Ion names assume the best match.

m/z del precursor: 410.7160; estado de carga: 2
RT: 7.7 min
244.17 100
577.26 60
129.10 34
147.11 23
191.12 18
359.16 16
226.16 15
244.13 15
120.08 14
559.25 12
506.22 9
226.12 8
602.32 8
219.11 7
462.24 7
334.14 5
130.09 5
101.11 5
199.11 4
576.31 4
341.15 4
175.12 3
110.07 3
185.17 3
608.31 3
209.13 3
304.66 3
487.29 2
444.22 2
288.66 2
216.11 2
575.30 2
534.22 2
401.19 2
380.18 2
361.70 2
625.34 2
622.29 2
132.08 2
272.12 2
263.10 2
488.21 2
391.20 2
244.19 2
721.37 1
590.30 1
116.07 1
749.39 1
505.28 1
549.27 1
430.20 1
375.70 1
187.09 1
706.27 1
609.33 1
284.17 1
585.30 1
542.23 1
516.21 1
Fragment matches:
101.11  immonium K
120.08  immonium F
129.10  y1-H2O
130.09  y1-NH3
147.11  y1
191.12  a2
219.11  b2
226.16  y2-H2O
244.13  DK internal
244.17  y2
263.10  FD internal
334.14  b3
359.16  DKD internal
391.20  FDK internal
444.22  b4-H2O
462.24  b4
487.29  y4
506.22  FDKD internal
549.27  a5
559.25  b5-H2O
577.26  b5
602.32  y5
749.39  y6
Top candidate: AFDKDPK
Confidence: very high
Competing matches: none close
Formula: C37H57N9O12
Theoretical neutral mass: 819.4127 Da
Explained intensity: 82%
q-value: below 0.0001
Measured neutral mass: 819.417 Da

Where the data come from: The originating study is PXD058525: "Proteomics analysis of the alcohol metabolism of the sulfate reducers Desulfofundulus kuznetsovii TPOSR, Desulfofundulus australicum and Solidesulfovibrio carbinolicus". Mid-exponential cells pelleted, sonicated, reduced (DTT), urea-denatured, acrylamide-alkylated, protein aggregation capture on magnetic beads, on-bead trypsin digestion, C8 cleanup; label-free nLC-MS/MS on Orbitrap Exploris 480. The sample: material: cells; genotype: wild type; treatment: electron donor: methanol; dose: 20 mM; medium: sulfate basal medium with cobalt and vitamin B12; time: mid-exponential phase. Proteins were digested with trypsin. Data were collected with HCD fragmentation on Orbitrap Exploris 480.